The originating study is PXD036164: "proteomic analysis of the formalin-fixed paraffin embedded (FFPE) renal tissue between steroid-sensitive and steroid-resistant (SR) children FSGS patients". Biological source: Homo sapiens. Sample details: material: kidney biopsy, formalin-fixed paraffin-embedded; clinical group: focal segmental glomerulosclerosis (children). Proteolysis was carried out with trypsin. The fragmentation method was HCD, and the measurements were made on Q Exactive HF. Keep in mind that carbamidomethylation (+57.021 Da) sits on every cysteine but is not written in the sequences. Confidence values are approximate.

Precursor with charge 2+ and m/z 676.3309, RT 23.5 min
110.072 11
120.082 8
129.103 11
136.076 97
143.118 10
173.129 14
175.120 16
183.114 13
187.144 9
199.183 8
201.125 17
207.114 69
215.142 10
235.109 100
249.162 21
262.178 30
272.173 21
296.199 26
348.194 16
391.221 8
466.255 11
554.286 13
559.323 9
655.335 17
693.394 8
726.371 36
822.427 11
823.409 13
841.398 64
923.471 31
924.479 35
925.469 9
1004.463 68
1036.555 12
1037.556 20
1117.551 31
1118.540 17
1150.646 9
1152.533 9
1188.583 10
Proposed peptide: YALYDATYETK[+14.0157], 0.80
Observed mass: 1350.647 Da
Explained peaks: imm Y = 136.076, y1-18 = 143.118, a2 = 207.114, b2 = 235.109, y2 = 262.178, b3 = 348.194, y3 = 391.221, y4 = 554.286, y5 = 655.335, y6 = 726.371, y7 = 841.398, y8 = 1004.463, y9 = 1117.551, y10 = 1188.583